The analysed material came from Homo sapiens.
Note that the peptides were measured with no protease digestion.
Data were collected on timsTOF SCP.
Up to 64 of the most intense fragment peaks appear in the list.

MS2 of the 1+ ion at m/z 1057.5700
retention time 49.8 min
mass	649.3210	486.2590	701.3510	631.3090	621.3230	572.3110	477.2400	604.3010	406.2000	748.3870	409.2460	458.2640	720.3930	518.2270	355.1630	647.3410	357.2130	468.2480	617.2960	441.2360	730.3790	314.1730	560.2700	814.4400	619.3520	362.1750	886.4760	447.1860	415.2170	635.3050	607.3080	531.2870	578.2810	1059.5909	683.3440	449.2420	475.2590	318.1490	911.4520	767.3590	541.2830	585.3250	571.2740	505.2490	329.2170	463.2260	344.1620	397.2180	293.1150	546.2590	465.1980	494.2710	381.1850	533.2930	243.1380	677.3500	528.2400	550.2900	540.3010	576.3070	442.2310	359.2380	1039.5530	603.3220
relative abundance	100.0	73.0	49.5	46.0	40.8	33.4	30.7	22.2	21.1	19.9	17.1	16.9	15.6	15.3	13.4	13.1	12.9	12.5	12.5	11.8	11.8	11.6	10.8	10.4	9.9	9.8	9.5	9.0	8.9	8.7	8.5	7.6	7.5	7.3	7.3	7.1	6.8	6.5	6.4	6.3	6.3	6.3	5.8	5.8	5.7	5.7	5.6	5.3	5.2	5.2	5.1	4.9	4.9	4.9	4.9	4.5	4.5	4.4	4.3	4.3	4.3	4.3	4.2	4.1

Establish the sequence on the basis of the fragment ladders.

The precursor m/z of 1057.5700 at charge 1+ translates to a neutral mass of 1056.563 Da.

The y ions, taken from the C-terminus, build up from water plus a proton (19.018):
y? 409.2460: +390.2282 = a gap of unknown composition
y? 572.3110: +163.0650 = Y
y? 701.3510: +129.0400 = E
y? 814.4400: +113.0890 = L/I
Remaining mass between the last y ion and MH+: 243.13 = a gap that fits D + K, or R + S (order open)

Reading the b ions from the N-terminus, with a proton (1.007) as the start:
b? 357.2130: +356.2057 = a gap of unknown composition
b? 486.2590: +129.0460 = E
b? 649.3210: +163.0620 = Y
b? 748.3870: +99.0660 = V
b? 911.4520: +163.0650 = Y
From the last b ion to the whole peptide (MH+ - H2O): 128.11 = K

What the steps support is [243.13 Da]LEYVYK; they leave the rest open. I and L are not distinguished.

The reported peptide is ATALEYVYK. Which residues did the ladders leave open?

ATA accounts for the 243.13 gap (calc. 243.122).
Calculated mass 1056.549 Da; observed 1056.563 Da.

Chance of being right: 0.99
Explained peaks:
ion	m/z
b6+	649.32
b5+	486.26
y5+	701.35
b6-H2O+	631.31
a6+	621.32
y4+	572.31
int. ALEY	477.24
int. LEY	406.20
b7+	748.39
y3+	409.25
a5+	458.26
a7+	720.39
b4+	357.21
b5-H2O+	468.25
b7-H2O+	730.38
int. ALE	314.17
y6+	814.44
int. TALE	415.22
y5-H2O+	683.34
b8+	911.45
a4+	329.22
int. EY	293.12
int. LE	243.14
p-H2O+	1039.55